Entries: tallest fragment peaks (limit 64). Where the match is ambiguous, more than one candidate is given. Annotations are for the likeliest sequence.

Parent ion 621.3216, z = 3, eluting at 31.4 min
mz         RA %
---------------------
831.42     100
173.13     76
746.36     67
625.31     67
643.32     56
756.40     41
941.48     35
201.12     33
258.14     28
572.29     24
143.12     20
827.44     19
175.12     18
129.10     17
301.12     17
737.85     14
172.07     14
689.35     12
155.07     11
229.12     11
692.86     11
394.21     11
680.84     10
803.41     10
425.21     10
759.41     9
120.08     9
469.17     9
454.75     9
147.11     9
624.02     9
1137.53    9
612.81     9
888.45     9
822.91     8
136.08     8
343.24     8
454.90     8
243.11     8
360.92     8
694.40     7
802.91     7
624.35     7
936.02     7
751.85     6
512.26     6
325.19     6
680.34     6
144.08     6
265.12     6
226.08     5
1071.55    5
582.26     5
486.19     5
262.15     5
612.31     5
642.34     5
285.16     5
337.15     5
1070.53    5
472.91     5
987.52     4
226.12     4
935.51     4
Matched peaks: immonium Y at 136.08 | a2 at 173.13 | y1 at 175.12 | b2 at 201.12 | internal-QP at 226.12 | internal-NQ at 243.11 | b3 at 258.14 | internal-GIN at 285.16 | y7^2 at 454.75 | y8^2 at 512.26 | y10^2 at 625.31 | y11-18^2 at 680.34 | y11-17^2 at 680.84 | y11^2 at 689.35 | y5 at 694.40 | y12-17^2 at 737.85 | y12^2 at 746.36 | y13^2 at 802.91 | y13^2 isotope at 803.41 | y14-17^2 at 822.91 | y14^2 at 831.42
Rank 1: SLGINQPEDVDRYSLR (confident)
Formula: C79H128N24O28; Error: +5.4 ppm; Intensity explained: 51%; Bond coverage: 9 of 15

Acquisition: Protein cleavage by trypsin. The instrument was LTQ Orbitrap Elite, and the fragmentation method was HCD.